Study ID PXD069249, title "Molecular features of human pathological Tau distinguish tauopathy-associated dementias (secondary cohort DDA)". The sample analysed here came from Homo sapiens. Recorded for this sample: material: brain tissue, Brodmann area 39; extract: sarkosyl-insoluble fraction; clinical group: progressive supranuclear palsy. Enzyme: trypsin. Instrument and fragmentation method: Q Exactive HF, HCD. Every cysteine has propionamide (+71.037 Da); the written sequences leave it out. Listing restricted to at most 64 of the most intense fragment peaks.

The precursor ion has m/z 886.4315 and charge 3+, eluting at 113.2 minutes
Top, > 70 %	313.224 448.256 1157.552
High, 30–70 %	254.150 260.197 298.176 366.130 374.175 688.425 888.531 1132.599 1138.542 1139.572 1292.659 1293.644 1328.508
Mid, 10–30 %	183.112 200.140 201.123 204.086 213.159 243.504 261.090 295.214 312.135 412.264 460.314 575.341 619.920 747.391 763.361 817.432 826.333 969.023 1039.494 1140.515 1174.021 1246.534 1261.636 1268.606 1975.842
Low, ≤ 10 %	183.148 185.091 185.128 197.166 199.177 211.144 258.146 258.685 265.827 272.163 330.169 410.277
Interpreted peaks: y2 260.197, y4 460.314, y5 575.341, y6 688.425, y8 888.531, y10 1132.599, b2 200.140, b3 313.224, b4 410.277, b10 1039.494, b2-NH3 183.112, b3-H2O 295.214, int. ESI 330.169
Putative IDs:
#1 KAIPPGCGDEVEEEDESILDTVIK | 0.99
PTMs: only the fixed ones; Elemental formula: C113H185N27O44S; Precursor error: -2.4 ppm; Bonds covered: 10 of 23; Protein: Complexin-1 (CPLX1, O14810); Position in protein: 99-122; Protein's organism: Homo sapiens; Order taken from the database: K1-A2, P5-E10, V11-E14, D15-E16, S17-I18, T21-V22, I23-K24